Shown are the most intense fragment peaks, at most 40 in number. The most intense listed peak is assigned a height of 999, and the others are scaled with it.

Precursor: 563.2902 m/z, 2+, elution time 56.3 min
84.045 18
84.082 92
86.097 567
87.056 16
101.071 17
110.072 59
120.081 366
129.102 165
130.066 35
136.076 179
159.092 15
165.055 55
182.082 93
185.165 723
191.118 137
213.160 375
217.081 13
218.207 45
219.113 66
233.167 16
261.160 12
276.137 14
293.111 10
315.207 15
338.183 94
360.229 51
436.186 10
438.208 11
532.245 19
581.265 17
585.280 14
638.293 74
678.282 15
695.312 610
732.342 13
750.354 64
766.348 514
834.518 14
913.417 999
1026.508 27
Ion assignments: 182.082 (y1), 338.183 (y2), 581.265 (y4), 638.293 (y5), 695.312 (y6), 766.348 (y7), 913.417 (y8), 1026.508 (y9), 213.160 (b2), 360.229 (b3), 436.186 (y3-NH3), 678.282 (y6-NH3), 185.165 (a2), 191.118 (int(FA-CO)), 219.113 (int(FA)), 233.167 (int(IF-CO)), 261.160 (int(IF)), 276.137 (int(FAG)), 84.045 (imm(Q-NH3)), 86.097 (imm(L/I)), 101.071 (imm(Q)), 120.081 (imm(F)), 136.076 (imm(Y))
Candidate: VIFAGGQDRY
Posterior probability: 99%
Theoretical neutral mass: 1124.5615 Da | Error: +3.9 ppm | Backbone bonds with an ion: 8 of 9 | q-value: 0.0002 | Protein match: Poly(rC)-binding protein 2 (PCBP2, Q15366) | Measured neutral mass: 1124.566 Da | Residues the ladder does not order: Q7-D8

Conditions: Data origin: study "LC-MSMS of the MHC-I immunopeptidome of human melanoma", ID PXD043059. The material is from Homo sapiens. Conditions of this sample: extract: MHC class I immunoprecipitated peptides. No protease step here; the peptides were measured undigested. Instrument for these spectra: orbitrap.